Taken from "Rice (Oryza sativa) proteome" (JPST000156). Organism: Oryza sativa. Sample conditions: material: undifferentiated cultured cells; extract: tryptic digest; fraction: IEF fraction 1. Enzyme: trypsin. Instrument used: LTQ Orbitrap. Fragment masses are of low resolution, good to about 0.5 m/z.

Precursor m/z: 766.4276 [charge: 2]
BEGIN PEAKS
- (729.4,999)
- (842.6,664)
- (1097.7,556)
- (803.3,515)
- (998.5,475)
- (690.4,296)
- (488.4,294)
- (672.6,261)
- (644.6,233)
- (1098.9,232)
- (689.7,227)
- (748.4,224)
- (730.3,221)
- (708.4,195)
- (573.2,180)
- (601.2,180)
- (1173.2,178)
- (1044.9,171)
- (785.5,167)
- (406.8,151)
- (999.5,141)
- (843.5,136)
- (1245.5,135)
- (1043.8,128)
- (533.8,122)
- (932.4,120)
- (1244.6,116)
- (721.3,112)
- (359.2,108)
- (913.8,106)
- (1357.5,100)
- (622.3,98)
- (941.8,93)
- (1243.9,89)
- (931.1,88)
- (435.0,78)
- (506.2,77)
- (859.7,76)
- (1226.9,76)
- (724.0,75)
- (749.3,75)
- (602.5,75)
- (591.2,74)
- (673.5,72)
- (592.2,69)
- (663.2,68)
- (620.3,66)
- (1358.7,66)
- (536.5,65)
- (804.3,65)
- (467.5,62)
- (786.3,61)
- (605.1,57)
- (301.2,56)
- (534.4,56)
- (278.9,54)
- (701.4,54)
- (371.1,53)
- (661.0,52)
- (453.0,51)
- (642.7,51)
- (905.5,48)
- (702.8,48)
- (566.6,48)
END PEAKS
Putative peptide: YDGVVGVLGALEAIR
Certainty: 0.99
Calculated monoisotopic mass: 1530.8406 Da
Precursor mass error: +0.0 ppm
Backbone bonds with an ion: 11 of 14
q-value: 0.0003
Observed mass: 1530.841 Da
Fragment assignments: 278.9 (b2), 359.2 (y3), 435.0 (b4), 488.4 (y4), 506.2 (a5), 534.4 (b5), 573.2 (b6-H2O), 591.2 (b6), 601.2 (y5), 690.4 (b7), 729.4 (y7), 730.3 (y7 iso1), 785.5 (b8-H2O), 803.3 (b8), 804.3 (b8 iso1), 842.6 (y8), 843.5 (y8 iso1), 941.8 (y9), 998.5 (y10), 999.5 (y10 iso1), 1097.7 (y11), 1244.6 (b13), 1357.5 (b14), 1358.7 (b14 iso1)